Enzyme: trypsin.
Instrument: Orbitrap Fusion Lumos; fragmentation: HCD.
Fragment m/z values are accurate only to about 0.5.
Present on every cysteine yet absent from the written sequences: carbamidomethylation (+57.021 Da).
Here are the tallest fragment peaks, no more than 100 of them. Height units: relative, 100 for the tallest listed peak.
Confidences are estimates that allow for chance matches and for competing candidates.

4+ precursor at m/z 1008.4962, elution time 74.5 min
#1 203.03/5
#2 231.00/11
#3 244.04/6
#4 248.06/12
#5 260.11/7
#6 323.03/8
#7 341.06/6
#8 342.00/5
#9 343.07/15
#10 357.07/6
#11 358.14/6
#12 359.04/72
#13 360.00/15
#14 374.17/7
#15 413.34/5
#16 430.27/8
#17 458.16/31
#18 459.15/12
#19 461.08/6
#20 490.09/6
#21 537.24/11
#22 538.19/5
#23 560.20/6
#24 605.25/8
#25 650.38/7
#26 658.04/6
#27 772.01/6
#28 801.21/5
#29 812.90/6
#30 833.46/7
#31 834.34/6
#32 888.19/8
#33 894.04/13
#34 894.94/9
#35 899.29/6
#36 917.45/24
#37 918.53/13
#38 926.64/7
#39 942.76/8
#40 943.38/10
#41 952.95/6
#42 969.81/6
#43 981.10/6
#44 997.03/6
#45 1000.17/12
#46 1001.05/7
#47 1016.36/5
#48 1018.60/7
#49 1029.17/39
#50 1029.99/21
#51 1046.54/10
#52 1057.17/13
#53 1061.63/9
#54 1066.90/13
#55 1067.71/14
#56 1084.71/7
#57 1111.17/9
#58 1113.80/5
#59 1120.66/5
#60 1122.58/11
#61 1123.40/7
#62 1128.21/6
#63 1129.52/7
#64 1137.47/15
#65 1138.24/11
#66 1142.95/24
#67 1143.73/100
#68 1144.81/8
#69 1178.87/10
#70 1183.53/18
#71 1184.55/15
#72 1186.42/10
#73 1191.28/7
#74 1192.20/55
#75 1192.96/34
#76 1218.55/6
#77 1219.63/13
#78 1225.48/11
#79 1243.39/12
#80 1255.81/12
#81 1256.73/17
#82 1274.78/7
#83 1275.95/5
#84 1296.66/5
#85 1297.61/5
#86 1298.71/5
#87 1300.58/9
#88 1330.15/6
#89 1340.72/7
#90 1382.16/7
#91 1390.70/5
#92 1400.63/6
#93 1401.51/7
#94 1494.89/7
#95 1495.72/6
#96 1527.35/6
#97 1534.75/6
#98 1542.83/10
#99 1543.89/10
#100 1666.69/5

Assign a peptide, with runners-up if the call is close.
DDQVFPMNPPKYDKIEDMAMMTHLHEPAVLYNLK
Conf.: probable

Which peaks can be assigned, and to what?
359.04 -> b3; 1192.20 -> y30+++; 1029.17 -> y26+++; 458.16 -> b4; 917.45 -> y8; 1142.95 -> y29+++; 1183.53 -> y10 or b20++; 360.00 -> b3 M+1; 1066.90 -> y27+++; 918.53 -> y8 M+1; 459.15 -> b4 M+1; 1000.17 -> y17++; 231.00 -> b2; 537.24 -> y4; 1046.54 -> y9; 1178.87 -> y20++; 1542.83 -> y26++; 605.25 -> b5; 374.17 -> y3; 260.11 -> y2; 650.38 -> y5; 341.06 -> b3-H2O; 1534.75 -> y13; 1297.61 -> y11 M+1; 203.03 -> a2; 1296.66 -> y11

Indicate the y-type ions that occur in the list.
y2, y3, y4, y5, y8, y9, y11, y13, y17, y20, y26, y27, y29 and y30.

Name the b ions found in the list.
b2, b3, b4 and b5.

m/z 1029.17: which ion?
Peak m/z 1029.17 -> y26+++: the last 26 residues (PPKYDKIEDMAMMTHLHEPAVLYNLK), charge 3+.